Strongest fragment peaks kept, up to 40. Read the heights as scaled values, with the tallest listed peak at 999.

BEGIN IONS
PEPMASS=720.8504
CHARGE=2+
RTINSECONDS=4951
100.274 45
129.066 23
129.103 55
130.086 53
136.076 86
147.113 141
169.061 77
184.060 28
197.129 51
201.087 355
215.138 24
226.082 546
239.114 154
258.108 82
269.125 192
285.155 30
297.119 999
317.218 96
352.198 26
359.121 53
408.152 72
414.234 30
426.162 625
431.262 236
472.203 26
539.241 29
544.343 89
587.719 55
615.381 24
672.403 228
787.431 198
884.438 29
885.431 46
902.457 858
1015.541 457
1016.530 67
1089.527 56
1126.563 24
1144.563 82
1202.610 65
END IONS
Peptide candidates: {"AN[Ammonia-loss]GAEIDDGAINGIK": "75%", "something else": "25%"}
Measured neutral mass: 1439.686 Da
Annotated peaks:
129.07: int GA
129.10: y1-H2O+
130.09: y1-NH3+
147.11: y1+
169.06: b2+
201.09: int AE
226.08: b3+
258.11: int GAE
269.13: a4+
285.16: int ING
297.12: b4+
317.22: y3+
359.12: int DDGA
408.15: b5-H2O+
414.23: y4-NH3+
426.16: b5+
431.26: y4+
539.24: b6+
544.34: y5+
615.38: y6+
672.40: y7+
787.43: y8+
884.44: y9-H2O+
885.43: y9-NH3+
902.46: y9+
1015.54: y10+
1126.56: y11-H2O+

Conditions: Organisms in this study: Escherichia coli and Bacillus subtilis subsp. subtilis 6051-HGW. Digestion of the proteins employed trypsin. The peptide ions were fragmented by HCD; the mass spectrometer was Q Exactive Plus.